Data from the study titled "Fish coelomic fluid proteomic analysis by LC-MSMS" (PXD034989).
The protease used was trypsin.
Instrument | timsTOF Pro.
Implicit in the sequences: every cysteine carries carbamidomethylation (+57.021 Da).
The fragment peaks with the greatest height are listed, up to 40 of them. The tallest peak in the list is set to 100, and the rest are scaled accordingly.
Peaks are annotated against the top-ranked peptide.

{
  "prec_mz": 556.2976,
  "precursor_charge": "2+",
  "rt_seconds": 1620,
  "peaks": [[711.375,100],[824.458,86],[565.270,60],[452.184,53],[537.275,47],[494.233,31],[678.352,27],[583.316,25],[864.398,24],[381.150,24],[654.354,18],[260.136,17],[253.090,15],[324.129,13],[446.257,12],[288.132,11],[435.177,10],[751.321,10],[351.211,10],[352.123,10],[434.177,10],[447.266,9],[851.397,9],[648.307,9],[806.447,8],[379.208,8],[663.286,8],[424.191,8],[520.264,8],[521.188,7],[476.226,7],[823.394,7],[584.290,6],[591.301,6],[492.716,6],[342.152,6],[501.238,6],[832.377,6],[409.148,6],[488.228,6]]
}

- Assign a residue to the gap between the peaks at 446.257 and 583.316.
  gap=137.059; residue=histidine (H); residue mass=137.059

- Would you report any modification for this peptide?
  No, none to report.

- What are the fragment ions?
  446.257 (y4), 583.316 (y5), 654.354 (y6), 711.375 (y7), 824.458 (y8), 288.132 (b2), 806.447 (y8-H2O), 260.136 (a2), 324.129 (internal-AHD), 379.208 (internal-IGAH), 381.150 (internal-GAHD)

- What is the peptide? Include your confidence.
  TWIGAHDAIK - confident, 99%

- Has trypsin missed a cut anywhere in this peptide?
  No.